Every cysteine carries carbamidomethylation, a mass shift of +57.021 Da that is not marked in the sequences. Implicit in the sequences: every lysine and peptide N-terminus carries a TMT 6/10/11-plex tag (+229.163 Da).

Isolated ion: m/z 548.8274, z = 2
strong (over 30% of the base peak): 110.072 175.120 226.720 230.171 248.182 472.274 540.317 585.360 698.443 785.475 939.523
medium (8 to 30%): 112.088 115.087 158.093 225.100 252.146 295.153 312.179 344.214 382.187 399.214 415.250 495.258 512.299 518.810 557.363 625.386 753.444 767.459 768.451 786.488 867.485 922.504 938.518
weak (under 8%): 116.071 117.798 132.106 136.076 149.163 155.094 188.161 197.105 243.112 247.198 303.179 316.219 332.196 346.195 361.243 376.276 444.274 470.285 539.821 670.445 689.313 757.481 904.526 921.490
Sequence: NQLLSHR
Reliability: near certain, 99%
Other possibilities: none
Formula: C44[13C]4H82N15[15N]O13 | Calculated mass: 1095.6352 Da | Share of listed intensity explained: 65% | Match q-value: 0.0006 | Residues whose order the peaks leave open: none
Identified fragments:
| m/z | ion |
|---|---|
| 175.120 | y(1) |
| 312.179 | y(2) |
| 399.214 | y(3) |
| 512.299 | y(4) |
| 625.386 | y(5) |
| 753.444 | y(6) |
| 344.214 | b(1) |
| 472.274 | b(2) |
| 585.360 | b(3) |
| 698.443 | b(4) |
| 785.475 | b(5) |
| 158.093 | y(1)-NH3 |
| 295.153 | y(2)-NH3 |
| 382.187 | y(3)-NH3 |
| 767.459 | b(5)-H2O |
| 768.451 | b(5)-NH3 |
| 904.526 | b(6)-H2O |
| 316.219 | a(1) |
| 444.274 | a(2) |
| 557.363 | a(3) |
| 670.445 | a(4) |
| 757.481 | a(5) |
| 539.821 | prec-H2O 2+ |
| 540.317 | prec-NH3 2+ |
| 197.105 | int. SH-CO |
| 225.100 | int. SH |
| 110.072 | imm H |
| 112.088 | imm R-NH3 |
| 230.171 | intact tag |
| 786.488 | b(5) isotope |

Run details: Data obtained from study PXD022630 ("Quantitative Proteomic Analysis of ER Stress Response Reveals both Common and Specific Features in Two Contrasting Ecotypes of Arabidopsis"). The sample was prepared from Arabidopsis thaliana. Conditions of this sample: material: whole seedlings. The enzyme used for digestion was trypsin. These are HCD spectra acquired on Q Exactive.